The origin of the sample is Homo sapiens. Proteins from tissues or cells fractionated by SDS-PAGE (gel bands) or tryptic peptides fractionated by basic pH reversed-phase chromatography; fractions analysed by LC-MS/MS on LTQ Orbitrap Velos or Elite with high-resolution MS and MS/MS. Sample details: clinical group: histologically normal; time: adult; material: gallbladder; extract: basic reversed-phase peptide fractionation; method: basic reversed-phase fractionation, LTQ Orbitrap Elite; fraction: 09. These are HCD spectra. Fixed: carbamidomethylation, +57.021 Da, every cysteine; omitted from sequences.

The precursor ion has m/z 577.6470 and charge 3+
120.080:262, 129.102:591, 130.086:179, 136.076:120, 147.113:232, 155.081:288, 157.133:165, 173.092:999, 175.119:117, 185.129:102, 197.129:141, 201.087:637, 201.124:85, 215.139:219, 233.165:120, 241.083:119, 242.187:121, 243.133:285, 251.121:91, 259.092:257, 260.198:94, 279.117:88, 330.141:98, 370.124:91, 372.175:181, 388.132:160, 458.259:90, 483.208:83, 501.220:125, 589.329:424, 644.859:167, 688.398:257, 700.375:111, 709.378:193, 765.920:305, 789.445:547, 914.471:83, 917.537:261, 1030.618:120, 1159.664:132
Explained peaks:
173.092 a2+
201.087 b2+
129.102 y1-H2O+
789.445 y7+
589.329 y5+
765.920 y13++
243.133 internal EL
917.537 y8+
259.092 internal EE
688.398 y6+
147.113 y1+
215.139 internal EL-CO
709.378 y12++
372.175 internal ELE
130.086 y1-NH3+
644.859 y11++
388.132 internal EEE
1159.664 y10+
501.220 internal ELEE
242.187 y2-H2O+
1030.618 y9+
241.083 internal EE-H2O
700.375 y12-H2O++
330.141 internal TNN
260.198 y2+
370.124 internal EEE-H2O
201.124 internal TV
Leading candidate: AELEEELKTVTNNLK
Certainty: very high, 99%
Close rivals: none
PTMs: none; Calculated mass: 1729.9098 Da; Precursor mass error: +5.4 ppm; Bond coverage: 11 of 14; Organism: Homo sapiens; Neutral mass: 1729.919 Da